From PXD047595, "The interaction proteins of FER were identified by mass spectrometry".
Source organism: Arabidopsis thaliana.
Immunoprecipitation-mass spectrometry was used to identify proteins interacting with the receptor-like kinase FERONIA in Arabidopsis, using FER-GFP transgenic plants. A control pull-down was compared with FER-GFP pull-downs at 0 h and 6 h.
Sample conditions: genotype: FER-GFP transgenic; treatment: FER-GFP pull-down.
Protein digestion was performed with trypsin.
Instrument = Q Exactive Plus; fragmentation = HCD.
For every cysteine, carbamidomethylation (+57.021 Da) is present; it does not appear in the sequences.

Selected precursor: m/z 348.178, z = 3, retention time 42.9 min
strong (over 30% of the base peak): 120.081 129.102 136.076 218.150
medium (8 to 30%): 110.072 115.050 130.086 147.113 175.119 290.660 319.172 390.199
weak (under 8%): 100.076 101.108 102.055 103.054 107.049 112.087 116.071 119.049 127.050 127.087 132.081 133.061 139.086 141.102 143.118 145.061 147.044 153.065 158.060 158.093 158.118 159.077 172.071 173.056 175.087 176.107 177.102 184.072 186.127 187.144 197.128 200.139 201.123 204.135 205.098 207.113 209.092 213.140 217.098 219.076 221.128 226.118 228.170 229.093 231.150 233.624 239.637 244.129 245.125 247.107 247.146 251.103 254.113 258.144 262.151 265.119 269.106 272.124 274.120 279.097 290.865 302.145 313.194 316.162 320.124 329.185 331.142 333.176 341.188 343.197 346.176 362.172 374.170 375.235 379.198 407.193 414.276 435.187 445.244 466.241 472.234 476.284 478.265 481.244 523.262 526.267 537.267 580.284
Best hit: VKDYFGDAK
Reliability: 0.99
Chemical formula: C48H71N11O15; Monoisotopic mass: 1041.5131 Da; Cleavages seen: 8 of 8; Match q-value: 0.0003; Observed mass: 1041.512 Da
Peaks accounted for:
imm K	101.11
imm F	120.08
y1-H2O	129.10
y1-NH3	130.09
imm Y	136.08
internal-GD-CO	145.06
y1	147.11
internal-GD	173.06
internal-FG-CO	177.10
y2-H2O	200.14
y2-NH3	201.12
internal-FG	205.10
y2	218.15
b2	228.17
internal-KD	244.13
internal-DY-CO	251.10
internal-DY	279.10
internal-FGD	320.12
y3	333.18
b3	343.20
y4	390.20
internal-KDY	407.19
y8^2+	472.23
y5	537.27